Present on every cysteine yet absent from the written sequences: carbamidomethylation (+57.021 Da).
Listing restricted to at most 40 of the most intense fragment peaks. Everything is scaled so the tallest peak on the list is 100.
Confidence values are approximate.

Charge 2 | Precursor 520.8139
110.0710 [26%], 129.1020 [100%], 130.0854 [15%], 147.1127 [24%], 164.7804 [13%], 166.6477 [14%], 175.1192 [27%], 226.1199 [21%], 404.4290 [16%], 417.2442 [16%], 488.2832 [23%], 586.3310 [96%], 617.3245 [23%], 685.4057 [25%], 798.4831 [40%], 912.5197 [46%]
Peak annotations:
175.1192: y1
586.3310: y5
685.4057: y6
798.4831: y7
912.5197: y8
226.1199: b2-17
Call: KNIVPQVSR
Conf.: confident, 99%
PTMs: none
Calculated monoisotopic mass: 1039.6138 Da
Bond coverage: 5 of 8
Order taken from the database: P5-S8

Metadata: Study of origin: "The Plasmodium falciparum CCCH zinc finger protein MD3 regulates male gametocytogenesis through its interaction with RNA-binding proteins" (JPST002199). Sample conditions: organism: Plasmodium falciparum. Enzyme used for proteolysis: trypsin. How were the ions fragmented? By HCD.